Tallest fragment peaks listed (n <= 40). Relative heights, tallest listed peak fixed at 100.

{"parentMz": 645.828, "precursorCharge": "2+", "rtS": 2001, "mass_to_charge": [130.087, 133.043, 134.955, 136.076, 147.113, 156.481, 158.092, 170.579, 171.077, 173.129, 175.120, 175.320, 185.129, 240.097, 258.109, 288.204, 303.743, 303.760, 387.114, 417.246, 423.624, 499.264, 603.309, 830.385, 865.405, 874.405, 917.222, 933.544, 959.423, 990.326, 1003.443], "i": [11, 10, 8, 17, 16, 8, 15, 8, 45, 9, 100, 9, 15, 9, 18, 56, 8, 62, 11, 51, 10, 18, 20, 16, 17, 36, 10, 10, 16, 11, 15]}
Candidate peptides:
  TPARFDADELR - 99%
PTMs: none; Elemental formula: C55H87N17O19; Monoisotopic mass: 1289.6364 Da; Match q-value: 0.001; Measured neutral mass: 1289.641 Da
Ion assignments: 175.120 y(1); 288.204 y(2); 417.246 y(3); 603.309 y(5); 865.405 y(7); 874.405 b(8); 1003.443 b(9); 158.092 y(1)-NH3

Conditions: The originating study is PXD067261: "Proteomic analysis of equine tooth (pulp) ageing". Organism: Equus caballus. Sample details: material: dental pulp of cheek tooth; extract: guanidine hydrochloride extract. Digestion was done with trypsin. The instrument in this experiment was Q Exactive HF.